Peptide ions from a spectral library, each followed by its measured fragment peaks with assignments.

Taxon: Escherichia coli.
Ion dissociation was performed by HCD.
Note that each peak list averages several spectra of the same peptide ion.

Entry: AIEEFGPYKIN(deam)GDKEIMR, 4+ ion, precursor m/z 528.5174
155.0826	91	int GP
157.1348	999	a2
167.0826	82	?
169.1348	90	?
175.1204	272	y1
183.1504	63	?
185.1300	220	b2
185.1663	98	?
193.0985	67	?
195.0773	135	?
197.1299	92	?
201.1248	143	?
213.0883	74	?
215.1406	159	?
219.1507	136	?
231.0980	212	int EE-CO
233.1301	120	int PY-CO
241.0835	126	int EE-H2O
249.1252	67	?
251.1229	69	?
259.0972	141	int EE
261.1252	61	int PY
262.1531	88	?
306.1613	60	y2
318.1464	63	int GPY
338.6969	67	y5^2
375.2413	100	?
388.1144	212	?
389.2200	209	int PYK
419.2478	133	y3
424.7215	188	y7^2
456.2969	323	?
473.2147	62	?
482.2350	193	y8^2
488.9253	122	y12^3
506.2815	110	?
507.9331	150	y13^3
538.7768	71	y9^2
548.2897	203	y4
556.9566	116	y14^3
557.3515	341	?
559.3282	63	?
590.2904	90	b5
594.3050	94	?
602.2504	67	?
602.8254	119	y10^2
604.2866	117	?
635.3229	105	?
636.3490	179	?
636.9820	159	?
637.3164	202	?
648.3150	149	?
670.4298	95	?
676.3870	136	y5
684.3575	89	y11^2
732.8844	166	y12^2
761.3958	273	y13^2
777.4292	77	?
799.4729	120	?
834.9306	189	y14^2
848.4349	176	y7
963.4630	404	y8
965.4685	64	?
1076.5469	217	y9
How sure: 99%

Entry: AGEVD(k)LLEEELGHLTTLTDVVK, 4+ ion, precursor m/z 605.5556
101.0710	110	a2
102.0549	268	Imm-E
110.0713	999	Imm-H
120.0811	73	?
129.0661	247	b2
129.1024	405	y1-H2O
130.0865	590	y1-NH3
147.1131	732	y1
159.0769	91	int GE-CO
167.0931	124	?
171.1498	64	?
175.1197	90	?
183.1129	66	?
187.0716	200	int GE
187.1081	72	int DV-CO
187.1441	170	?
201.1240	125	?
215.1031	77	int DV
217.0824	118	int TD
230.1141	64	a3
246.1814	338	y2
258.1088	319	b3
298.1765	110	?
316.1511	201	int TDV
330.1664	118	int LTD
345.2500	157	y3
419.1888	103	?
429.2353	80	int LTDV
431.2140	112	int TLTD
433.1840	129	?
460.2793	116	y4
466.2132	77	?
468.2108	177	?
483.7106	74	?
497.7065	109	?
510.1524	78	?
514.2524	81	?
530.2834	66	?
532.2624	69	?
548.2308	111	?
561.3246	275	y5
562.2288	230	?
573.2650	71	?
647.2803	330	?
666.2947	177	?
674.4085	151	y6
680.2953	93	?
692.8039	114	?
701.8121	714	?
715.8092	247	b13^2
758.3536	87	?
775.4586	197	y7
802.3843	78	?
842.3886	65	?
842.8997	80	?
851.3922	103	?
859.8983	119	?
865.3780	88	b8
876.5067	195	y8
994.4227	78	b9
1002.4693	134	?
1037.9825	87	b19^2
1123.4579	68	b10
1293.5574	158	b12
How sure: 99%

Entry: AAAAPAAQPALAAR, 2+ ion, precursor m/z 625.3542
101.0712	24	Imm-Q
110.0716	109	?
115.0868	180	a2
124.4249	153	?
124.4356	115	?
124.4441	77	?
124.4550	68	?
124.4607	33	?
124.4654	192	?
124.4745	215	?
124.4800	55	?
124.4855	241	?
129.1020	29	?
136.0753	21	?
141.1021	173	?
143.0814	432	b2
175.1187	103	y1
212.1025	33	?
214.1183	999	b3
257.1609	158	a4
285.1551	110	b4
301.7720	102	?
301.7937	137	?
397.2185	57	?
398.2022	77	?
415.2291	664	?
483.2783	61	y10^2
598.3659	460	y6
726.4236	137	y7
797.4619	172	y8
868.4959	132	y9
965.5520	902	y10
How sure: 99%